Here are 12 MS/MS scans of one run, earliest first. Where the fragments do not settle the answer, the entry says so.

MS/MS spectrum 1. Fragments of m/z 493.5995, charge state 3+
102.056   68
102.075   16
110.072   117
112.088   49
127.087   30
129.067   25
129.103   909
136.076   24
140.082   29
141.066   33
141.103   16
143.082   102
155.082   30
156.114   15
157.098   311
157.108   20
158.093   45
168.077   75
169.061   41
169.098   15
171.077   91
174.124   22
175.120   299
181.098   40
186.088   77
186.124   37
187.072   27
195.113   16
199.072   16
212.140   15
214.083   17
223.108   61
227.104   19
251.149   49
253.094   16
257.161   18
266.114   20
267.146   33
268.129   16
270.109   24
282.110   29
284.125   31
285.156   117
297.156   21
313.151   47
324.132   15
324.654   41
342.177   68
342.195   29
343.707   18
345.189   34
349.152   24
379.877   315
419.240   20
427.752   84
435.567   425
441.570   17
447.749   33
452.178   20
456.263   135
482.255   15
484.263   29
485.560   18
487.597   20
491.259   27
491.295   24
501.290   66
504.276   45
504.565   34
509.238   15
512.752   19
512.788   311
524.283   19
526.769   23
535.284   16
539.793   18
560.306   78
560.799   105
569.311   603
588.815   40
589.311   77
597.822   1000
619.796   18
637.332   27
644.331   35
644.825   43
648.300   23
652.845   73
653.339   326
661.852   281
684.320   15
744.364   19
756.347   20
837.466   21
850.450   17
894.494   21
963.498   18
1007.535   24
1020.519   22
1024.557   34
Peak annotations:
  175.120 y1
  501.290 y4
  251.149 y4²⁺
  343.707 y6²⁺
  427.752 y8²⁺
  456.263 y9²⁺
  512.788 y10²⁺
  569.311 y11²⁺
  597.822 y12²⁺
  661.852 y13²⁺
  441.570 y13³⁺
  157.098 b2
  285.156 b3
  342.177 b4
  652.845 b14²⁺
  157.108 y1-H2O
  158.093 y1-NH3
  484.263 y4-NH3
  837.466 y8-NH3
  419.240 y8-NH3²⁺
  894.494 y9-NH3
  447.749 y9-NH3²⁺
  1007.535 y10-NH3
  504.276 y10-NH3²⁺
  560.799 y11-NH3²⁺
  589.311 y12-NH3²⁺
  653.339 y13-NH3²⁺
  267.146 b3-H2O
  268.129 b3-NH3
  644.331 b14-NH3²⁺
  129.103 a2
  257.161 a3
  487.597 prec-H2O³⁺
  127.087 internal GP-CO
  129.067 internal AG
  141.103 internal PA-CO
  143.082 internal GP[+15.9949]-CO
  155.082 internal GP
  169.098 internal PA
  171.077 internal GP[+15.9949]
  186.088 internal QG
  186.124 internal GK
  227.104 internal P[+15.9949]P[+15.9949]
  284.125 internal GP[+15.9949]P[+15.9949]
  509.238 internal P[+15.9949]P[+15.9949]GPAG
  524.283 internal P[+15.9949]GPAGK
  112.088 R-NH3 immonium
Putative peptide: GVQGP[+15.9949]P[+15.9949]GPAGKP[+15.9949]GRR (prob. 75%)

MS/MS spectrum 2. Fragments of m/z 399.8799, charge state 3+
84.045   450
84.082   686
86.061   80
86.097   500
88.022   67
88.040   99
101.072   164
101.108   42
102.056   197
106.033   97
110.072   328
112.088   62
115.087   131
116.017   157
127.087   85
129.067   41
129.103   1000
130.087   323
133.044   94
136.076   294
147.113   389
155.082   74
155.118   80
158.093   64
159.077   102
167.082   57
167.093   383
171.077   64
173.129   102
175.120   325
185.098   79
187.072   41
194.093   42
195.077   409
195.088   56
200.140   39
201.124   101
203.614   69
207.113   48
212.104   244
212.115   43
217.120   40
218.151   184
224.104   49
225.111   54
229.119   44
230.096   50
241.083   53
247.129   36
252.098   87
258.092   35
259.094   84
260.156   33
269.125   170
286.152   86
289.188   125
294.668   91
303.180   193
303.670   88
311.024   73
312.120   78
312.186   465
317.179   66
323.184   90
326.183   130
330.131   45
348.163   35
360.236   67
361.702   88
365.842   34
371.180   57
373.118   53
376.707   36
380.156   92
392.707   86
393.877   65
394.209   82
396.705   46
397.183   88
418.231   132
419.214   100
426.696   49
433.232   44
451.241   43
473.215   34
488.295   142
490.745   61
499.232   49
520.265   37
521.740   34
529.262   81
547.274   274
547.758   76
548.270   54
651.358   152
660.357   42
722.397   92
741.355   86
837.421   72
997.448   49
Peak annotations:
  147.113 y1
  218.151 y2
  289.188 y3
  418.231 y4
  547.274 y5
  660.357 y6
  323.184 b2
  451.241 b3
  651.358 b5
  326.183 b5²⁺
  490.745 b8²⁺
  129.103 y1-H2O
  130.087 y1-NH3
  200.140 y2-H2O
  201.124 y2-NH3
  529.262 y5-H2O
  433.232 b3-H2O
  217.120 b3-H2O²⁺
  520.265 b4-H2O
  317.179 b5-H2O²⁺
  167.093 a1
  393.877 prec-H2O³⁺
  394.209 prec-NH3³⁺
  312.120 internal EEA-H2O
  330.131 internal EEA
  84.045 E-H2O immonium
  84.082 K-NH3 immonium
  86.097 L/I immonium
  101.072 Q immonium
  101.108 K immonium
  102.056 E immonium
  110.072 H immonium
Putative peptide: H[+57.0215]KQSLEEAAK (prob. 60%); else HK[+57.0215]QSLEEAAK (prob. 10%); else [+57.0215]-HKQSLEEAAK (prob. 5%)

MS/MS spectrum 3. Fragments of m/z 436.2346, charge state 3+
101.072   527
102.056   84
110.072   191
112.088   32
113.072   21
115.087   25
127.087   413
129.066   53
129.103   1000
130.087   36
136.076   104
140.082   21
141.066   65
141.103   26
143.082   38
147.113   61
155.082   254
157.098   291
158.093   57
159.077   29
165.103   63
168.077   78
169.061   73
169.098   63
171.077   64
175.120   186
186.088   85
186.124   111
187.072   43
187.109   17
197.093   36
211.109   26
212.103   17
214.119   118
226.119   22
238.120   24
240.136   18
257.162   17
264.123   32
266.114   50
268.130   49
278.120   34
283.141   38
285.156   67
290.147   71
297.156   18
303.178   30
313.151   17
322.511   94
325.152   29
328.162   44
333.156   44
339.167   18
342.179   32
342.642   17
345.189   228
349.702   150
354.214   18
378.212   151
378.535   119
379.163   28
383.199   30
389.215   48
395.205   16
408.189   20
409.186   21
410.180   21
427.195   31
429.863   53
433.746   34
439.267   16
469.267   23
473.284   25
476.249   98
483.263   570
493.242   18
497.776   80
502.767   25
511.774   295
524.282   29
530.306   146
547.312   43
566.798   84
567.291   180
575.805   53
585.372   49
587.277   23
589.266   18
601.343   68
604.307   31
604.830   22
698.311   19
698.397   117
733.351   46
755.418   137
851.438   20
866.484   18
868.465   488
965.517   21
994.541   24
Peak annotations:
  175.120 y1
  345.189 y3
  473.284 y4
  530.306 y5
  601.343 y6
  698.397 y7
  349.702 y7²⁺
  755.418 y8
  378.212 y8²⁺
  868.465 y9
  965.517 y10
  483.263 y10²⁺
  511.774 y11²⁺
  575.805 y12²⁺
  157.098 b2
  285.156 b3
  342.179 b4
  566.798 b13²⁺
  158.093 y1-NH3
  328.162 y3-NH3
  851.438 y9-NH3
  567.291 y12-NH3²⁺
  268.130 b3-NH3
  325.152 b4-NH3
  129.103 a2
  257.162 a3
  127.087 internal GP-CO
  129.066 internal AG
  141.103 internal PA-CO
  143.082 internal P[+15.9949]G-CO
  155.082 internal GP
  169.098 internal PA
  171.077 internal P[+15.9949]G
  186.088 internal QG
  186.124 internal GK
  211.109 internal PP[+15.9949]
  226.119 internal GPA
  283.141 internal QGP
  339.167 internal P[+15.9949]GPA
  354.214 internal PAGK
  493.242 internal PP[+15.9949]GPAG
  524.282 internal P[+15.9949]GPAGK
  101.072 Q immonium
  112.088 R-NH3 immonium
Putative peptide: GVQGPP[+15.9949]GPAGKP[+15.9949]GR (prob. 75%)

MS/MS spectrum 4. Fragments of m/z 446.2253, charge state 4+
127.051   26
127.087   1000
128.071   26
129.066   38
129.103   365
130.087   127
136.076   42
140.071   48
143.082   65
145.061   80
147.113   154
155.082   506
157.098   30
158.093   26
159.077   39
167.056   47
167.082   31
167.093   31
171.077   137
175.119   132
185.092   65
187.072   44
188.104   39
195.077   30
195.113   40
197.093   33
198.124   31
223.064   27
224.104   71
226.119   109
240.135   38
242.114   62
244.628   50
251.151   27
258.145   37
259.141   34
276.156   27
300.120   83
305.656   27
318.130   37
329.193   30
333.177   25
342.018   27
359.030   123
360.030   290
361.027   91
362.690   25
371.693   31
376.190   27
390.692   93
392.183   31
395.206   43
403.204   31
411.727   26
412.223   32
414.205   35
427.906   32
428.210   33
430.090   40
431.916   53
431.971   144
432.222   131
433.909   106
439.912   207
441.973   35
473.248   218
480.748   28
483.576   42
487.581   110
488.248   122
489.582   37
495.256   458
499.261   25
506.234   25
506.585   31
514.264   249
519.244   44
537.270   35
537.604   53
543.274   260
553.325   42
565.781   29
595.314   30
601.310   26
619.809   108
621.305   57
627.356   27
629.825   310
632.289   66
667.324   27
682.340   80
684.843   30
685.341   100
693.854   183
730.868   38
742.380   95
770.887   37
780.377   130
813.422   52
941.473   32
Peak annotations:
  147.113 y1
  276.156 y2
  333.177 y3
  167.093 y3²⁺
  632.289 y6
  601.310 y11²⁺
  629.825 y12²⁺
  693.854 y13²⁺
  742.380 y14²⁺
  495.256 y14³⁺
  770.887 y15²⁺
  514.264 y15³⁺
  543.274 y16³⁺
  431.971 y17⁴⁺
  155.082 b2
  242.114 b3
  129.103 y1-H2O
  130.087 y1-NH3
  258.145 y2-H2O
  371.693 y7-H2O²⁺
  621.305 y12-NH3²⁺
  684.843 y13-H2O²⁺
  685.341 y13-NH3²⁺
  224.104 b3-H2O
  506.234 b6-H2O
  595.314 b13-H2O²⁺
  127.087 a2
  441.973 prec-NH3⁴⁺
  127.051 internal SG-H2O
  143.082 internal P[+15.9949]G-CO
  145.061 internal SG
  157.098 internal PS-CO
  159.077 internal GE-CO
  167.082 internal PS-H2O
  171.077 internal P[+15.9949]G
  185.092 internal PS
  187.072 internal GE
  198.124 internal PQ-CO
  226.119 internal PQ
  300.120 internal GEP[+15.9949]
  432.222 y17⁴⁺ M+1
Putative peptide: GPSGPQGIRGDKGEP[+15.9949]GEK (prob. 70%)

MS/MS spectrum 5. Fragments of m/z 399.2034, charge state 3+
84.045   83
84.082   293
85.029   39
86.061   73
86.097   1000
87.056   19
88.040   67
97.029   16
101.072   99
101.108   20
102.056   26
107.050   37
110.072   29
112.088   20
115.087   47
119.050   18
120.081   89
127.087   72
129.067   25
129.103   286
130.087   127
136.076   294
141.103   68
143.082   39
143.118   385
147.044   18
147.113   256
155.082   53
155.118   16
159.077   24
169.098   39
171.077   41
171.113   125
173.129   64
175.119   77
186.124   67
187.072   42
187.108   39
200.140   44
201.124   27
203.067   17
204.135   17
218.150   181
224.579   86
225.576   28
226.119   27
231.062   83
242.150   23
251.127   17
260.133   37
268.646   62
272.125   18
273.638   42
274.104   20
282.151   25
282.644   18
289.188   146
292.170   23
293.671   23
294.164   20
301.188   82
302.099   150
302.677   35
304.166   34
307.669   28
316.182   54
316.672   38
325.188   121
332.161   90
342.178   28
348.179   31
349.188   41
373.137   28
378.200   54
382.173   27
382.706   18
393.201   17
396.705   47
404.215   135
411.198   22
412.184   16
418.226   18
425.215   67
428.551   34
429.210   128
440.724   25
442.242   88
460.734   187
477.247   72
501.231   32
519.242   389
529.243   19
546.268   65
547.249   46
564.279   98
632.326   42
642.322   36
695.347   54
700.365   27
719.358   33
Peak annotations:
  147.113 y1
  218.150 y2
  289.188 y3
  404.215 y4
  519.242 y5
  632.326 y6
  719.358 y7
  349.188 b2
  477.247 b3
  564.279 b4
  282.644 b4²⁺
  129.103 y1-H2O
  130.087 y1-NH3
  200.140 y2-H2O
  201.124 y2-NH3
  501.231 y5-H2O
  332.161 b2-NH3
  546.268 b4-H2O
  547.249 b4-NH3
  273.638 b4-H2O²⁺
  393.201 prec-H2O³⁺
  115.087 internal AA-CO
  143.082 internal AA
  159.077 internal DA-CO
  187.072 internal DA
  203.067 internal DD-CO
  231.062 internal DD
  302.099 internal DDA
  373.137 internal DDAA
  84.045 Q-NH3 immonium
  84.082 K-NH3 immonium
  86.097 L/I immonium
  88.040 D immonium
  101.072 Q immonium
  101.108 K immonium
  136.076 Y immonium
Putative peptide: YK[+57.0215]QSLDDAAK (prob. 45%); else [+57.0215]-YKQSLDDAAK (prob. 30%)

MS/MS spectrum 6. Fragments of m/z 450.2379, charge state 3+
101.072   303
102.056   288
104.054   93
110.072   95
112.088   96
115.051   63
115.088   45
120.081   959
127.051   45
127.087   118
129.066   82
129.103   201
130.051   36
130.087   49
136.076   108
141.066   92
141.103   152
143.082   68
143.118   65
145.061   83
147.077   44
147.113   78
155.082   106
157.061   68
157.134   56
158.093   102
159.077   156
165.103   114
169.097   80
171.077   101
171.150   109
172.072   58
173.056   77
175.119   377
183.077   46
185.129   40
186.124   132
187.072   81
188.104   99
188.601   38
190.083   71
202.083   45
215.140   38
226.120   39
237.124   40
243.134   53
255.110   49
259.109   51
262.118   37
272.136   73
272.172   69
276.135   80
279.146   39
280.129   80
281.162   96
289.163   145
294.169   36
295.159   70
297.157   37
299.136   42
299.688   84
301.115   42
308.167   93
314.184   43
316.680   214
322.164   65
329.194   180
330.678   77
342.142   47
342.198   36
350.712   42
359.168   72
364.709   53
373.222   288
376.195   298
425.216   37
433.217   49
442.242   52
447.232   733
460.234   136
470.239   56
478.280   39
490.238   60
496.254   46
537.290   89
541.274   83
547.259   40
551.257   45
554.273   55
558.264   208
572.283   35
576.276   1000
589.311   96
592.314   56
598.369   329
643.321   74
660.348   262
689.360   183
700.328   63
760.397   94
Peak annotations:
  175.119 y1
  289.163 y2
  376.195 y3
  188.601 y3²⁺
  447.232 y4
  576.276 y5
  689.360 y6
  760.397 y7
  537.290 y9²⁺
  276.135 b2
  589.311 b4
  295.159 b4²⁺
  660.348 b5
  330.678 b5²⁺
  158.093 y1-NH3
  272.136 y2-NH3
  359.168 y3-NH3
  558.264 y5-H2O
  280.129 y5-NH3²⁺
  592.314 y10-H2O²⁺
  259.109 b2-NH3
  572.283 b4-NH3
  643.321 b5-NH3
  322.164 b5-NH3²⁺
  141.066 internal AS-H2O
  157.134 internal AL-CO
  159.077 internal AS
  185.129 internal AL
  202.083 internal SN
  215.140 internal LE-CO
  243.134 internal LE
  314.184 internal QK[+57.0215]
  442.242 internal QK[+57.0215]Q
  101.072 Q immonium
  102.056 E immonium
  112.088 R-NH3 immonium
  120.081 F immonium
Putative peptide: FQK[+57.0215]QALEASNR (prob. 70%)

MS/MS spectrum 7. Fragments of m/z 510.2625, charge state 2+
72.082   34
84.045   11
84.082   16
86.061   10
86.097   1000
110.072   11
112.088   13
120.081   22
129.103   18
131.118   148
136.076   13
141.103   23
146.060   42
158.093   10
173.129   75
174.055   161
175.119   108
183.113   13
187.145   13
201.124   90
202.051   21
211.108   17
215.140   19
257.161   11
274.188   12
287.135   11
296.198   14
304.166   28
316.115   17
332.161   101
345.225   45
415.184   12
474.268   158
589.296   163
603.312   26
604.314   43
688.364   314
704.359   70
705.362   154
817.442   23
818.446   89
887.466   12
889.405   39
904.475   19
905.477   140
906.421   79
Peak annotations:
  175.119 y1
  274.188 y2
  345.225 y3
  474.268 y4
  589.296 y5
  688.364 y6
  332.161 b2
  158.093 y1-NH3
  257.161 y2-NH3
  889.405 y7-NH3
  304.166 a2
  316.115 internal DEA
  415.184 internal VDEA
  72.082 V immonium
  84.045 E-H2O immonium
  86.097 L/I immonium
  112.088 R-NH3 immonium
Putative peptide: LW[+31.9898]VDEAVR (prob. 90%)
Mods: dioxidation on W2
Precursor mass error: +2.0 ppm
Share of listed intensity explained: 60%

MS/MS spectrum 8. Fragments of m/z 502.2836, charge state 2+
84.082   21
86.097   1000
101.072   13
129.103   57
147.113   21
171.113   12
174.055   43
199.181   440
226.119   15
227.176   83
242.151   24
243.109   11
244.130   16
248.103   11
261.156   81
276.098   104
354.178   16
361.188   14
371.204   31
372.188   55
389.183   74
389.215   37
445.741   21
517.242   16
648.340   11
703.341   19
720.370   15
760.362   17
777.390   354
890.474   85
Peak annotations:
  147.113 y1
  261.156 y2
  389.215 y3
  720.370 y5
  777.390 y6
  890.474 y7
  445.741 y7²⁺
  227.176 b2
  129.103 y1-H2O
  244.130 y2-NH3
  371.204 y3-H2O
  372.188 y3-NH3
  703.341 y5-NH3
  760.362 y6-NH3
  199.181 a2
  171.113 internal LG
  242.151 internal IQ
  243.109 internal QN
  248.103 internal GW[+31.9898]-CO
  276.098 internal GW[+31.9898]
  389.183 internal LGW[+31.9898]
  517.242 internal GW[+31.9898]IQ
  84.082 K-NH3 immonium
  86.097 L/I immonium
  101.072 Q immonium
Putative peptide: LLGW[+31.9898]IQNK (prob. 90%)
Mods: dioxidation on W4
Precursor mass error: +2.8 ppm
Share of listed intensity explained: 96%

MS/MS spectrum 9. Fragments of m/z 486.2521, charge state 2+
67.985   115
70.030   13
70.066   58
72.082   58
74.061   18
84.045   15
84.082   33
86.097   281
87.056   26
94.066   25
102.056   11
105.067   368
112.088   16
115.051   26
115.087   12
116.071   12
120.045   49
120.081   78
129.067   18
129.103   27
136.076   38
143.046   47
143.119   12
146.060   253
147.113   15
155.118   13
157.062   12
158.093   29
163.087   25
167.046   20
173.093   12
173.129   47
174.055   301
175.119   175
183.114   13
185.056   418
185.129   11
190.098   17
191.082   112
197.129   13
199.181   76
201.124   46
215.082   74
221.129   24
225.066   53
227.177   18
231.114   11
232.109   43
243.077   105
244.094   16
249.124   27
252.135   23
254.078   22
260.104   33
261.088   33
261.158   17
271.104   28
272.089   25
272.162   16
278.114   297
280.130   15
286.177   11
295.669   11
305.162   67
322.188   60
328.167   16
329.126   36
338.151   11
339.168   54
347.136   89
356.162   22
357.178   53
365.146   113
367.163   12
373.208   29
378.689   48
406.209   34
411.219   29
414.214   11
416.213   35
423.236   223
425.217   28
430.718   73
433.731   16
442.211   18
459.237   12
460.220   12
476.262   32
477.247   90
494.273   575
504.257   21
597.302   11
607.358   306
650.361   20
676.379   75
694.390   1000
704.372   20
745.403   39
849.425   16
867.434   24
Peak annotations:
  175.119 y1
  322.188 y2
  423.236 y3
  494.273 y4
  607.358 y5
  694.390 y6
  278.114 b2
  365.146 b3
  158.093 y1-NH3
  305.162 y2-NH3
  406.209 y3-NH3
  476.262 y4-H2O
  295.669 y5-NH3²⁺
  676.379 y6-H2O
  867.434 y7-NH3
  433.731 y7-H2O²⁺
  260.104 b2-H2O
  347.136 b3-H2O
  460.220 b4-H2O
  477.247 prec-H2O²⁺
  173.093 internal AT
  173.129 internal SL-CO
  183.114 internal SL-H2O
  185.129 internal LA
  201.124 internal SL
  221.129 internal TF-CO
  231.114 internal TF-H2O
  249.124 internal TF
  272.162 internal SLA
  286.177 internal LAT
  373.208 internal SLAT
  74.061 T immonium
  86.097 L/I immonium
  112.088 R-NH3 immonium
  120.081 F immonium
Putative peptide: SW[+3.9949]SLATFR (prob. 90%)
Mods: oxidation to kynurenine on W2
Precursor mass error: +2.5 ppm
Share of listed intensity explained: 54%

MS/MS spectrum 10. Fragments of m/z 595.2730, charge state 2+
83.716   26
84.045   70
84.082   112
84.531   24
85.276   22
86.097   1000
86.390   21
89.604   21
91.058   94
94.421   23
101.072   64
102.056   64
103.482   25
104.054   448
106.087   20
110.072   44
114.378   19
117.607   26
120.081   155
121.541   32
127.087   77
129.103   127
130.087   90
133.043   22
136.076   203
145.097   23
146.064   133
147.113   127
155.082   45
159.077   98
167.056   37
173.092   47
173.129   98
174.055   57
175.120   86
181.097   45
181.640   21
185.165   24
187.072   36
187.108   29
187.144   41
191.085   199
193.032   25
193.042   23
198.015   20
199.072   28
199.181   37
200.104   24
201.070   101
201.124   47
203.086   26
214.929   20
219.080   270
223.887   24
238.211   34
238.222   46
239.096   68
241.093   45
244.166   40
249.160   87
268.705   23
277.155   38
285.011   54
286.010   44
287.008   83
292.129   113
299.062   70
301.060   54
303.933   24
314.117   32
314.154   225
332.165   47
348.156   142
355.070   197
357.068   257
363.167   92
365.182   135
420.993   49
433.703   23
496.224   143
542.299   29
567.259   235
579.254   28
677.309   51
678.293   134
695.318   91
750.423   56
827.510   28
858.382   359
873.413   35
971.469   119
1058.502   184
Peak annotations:
  147.113 y1
  365.182 y2
  496.224 y3
  567.259 y4
  695.318 y5
  858.382 y6
  971.469 y7
  1058.502 y8
  219.080 b2
  332.165 b3
  129.103 y1-H2O
  130.087 y1-NH3
  678.293 y5-NH3
  201.070 b2-H2O
  314.154 b3-H2O
  191.085 a2
  173.129 internal SI-CO
  200.104 internal QA
  201.124 internal SI
  203.086 internal AM
  249.160 internal IY-CO
  277.155 internal IY
  292.129 internal YQ
  363.167 internal YQA
  84.045 Q-NH3 immonium
  84.082 K-NH3 immonium
  86.097 L/I immonium
  101.072 Q immonium
  104.054 M immonium
  136.076 Y immonium
Putative peptide: MSIYQAMW[+31.9898]K (prob. 90%)
Mods: dioxidation on W8
Precursor mass error: +0.6 ppm
Share of listed intensity explained: 62%

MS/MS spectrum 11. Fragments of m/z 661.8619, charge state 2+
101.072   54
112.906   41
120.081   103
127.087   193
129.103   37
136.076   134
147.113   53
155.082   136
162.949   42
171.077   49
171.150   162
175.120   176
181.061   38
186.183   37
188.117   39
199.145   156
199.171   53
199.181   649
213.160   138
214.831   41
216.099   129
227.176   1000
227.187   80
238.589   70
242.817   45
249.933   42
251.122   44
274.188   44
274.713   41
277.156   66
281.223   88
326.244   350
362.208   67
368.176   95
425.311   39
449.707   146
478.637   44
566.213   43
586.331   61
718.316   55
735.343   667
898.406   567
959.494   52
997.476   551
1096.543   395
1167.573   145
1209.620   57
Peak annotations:
  175.120 y1
  997.476 y7
  1096.543 y8
  1209.620 y9
  227.176 b2
  326.244 b3
  199.181 a2
  213.160 internal LV
  101.072 Q immonium
Putative peptide: LLVH[+15.9949]QRM[+15.9949]HTR (prob. 15%); else LLVHQRM[+15.9949]H[+15.9949]TR (prob. 15%)

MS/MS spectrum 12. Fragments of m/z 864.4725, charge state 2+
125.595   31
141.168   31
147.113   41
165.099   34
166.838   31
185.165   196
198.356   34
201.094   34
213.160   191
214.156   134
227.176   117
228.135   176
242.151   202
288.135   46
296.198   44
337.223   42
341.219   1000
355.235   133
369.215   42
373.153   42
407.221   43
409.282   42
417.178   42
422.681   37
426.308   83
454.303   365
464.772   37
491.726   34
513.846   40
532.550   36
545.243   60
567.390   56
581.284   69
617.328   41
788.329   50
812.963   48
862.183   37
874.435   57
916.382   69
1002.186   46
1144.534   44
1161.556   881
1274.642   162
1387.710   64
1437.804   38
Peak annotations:
  147.113 y1
  617.328 y5
  874.435 y7
  1161.556 y9
  581.284 y9²⁺
  1274.642 y10
  1387.710 y11
  213.160 b2
  341.219 b3
  454.303 b4
  567.390 b5
  1144.534 y9-NH3
  185.165 a2
  426.308 a4
  214.156 internal QI-CO
  227.176 internal IL
  228.135 internal VQ
  242.151 internal QI
  288.135 internal PW[+3.9949]
  355.235 internal QIL
  417.178 internal PW[+3.9949]E
Putative peptide: IVQILPW[+3.9949]EQNEQVK (prob. 85%)
Mods: oxidation to kynurenine on W7
Precursor mass error: +2.9 ppm
Share of listed intensity explained: 81%

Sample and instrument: Sample from Homo sapiens. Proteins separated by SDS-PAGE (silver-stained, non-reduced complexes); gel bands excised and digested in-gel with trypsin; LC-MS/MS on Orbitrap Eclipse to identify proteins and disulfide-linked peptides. Recorded for this sample: material: skin; fraction: upper gel band. The digestion used trypsin. The peptide ions were fragmented by HCD; the mass spectrometer was Orbitrap Eclipse.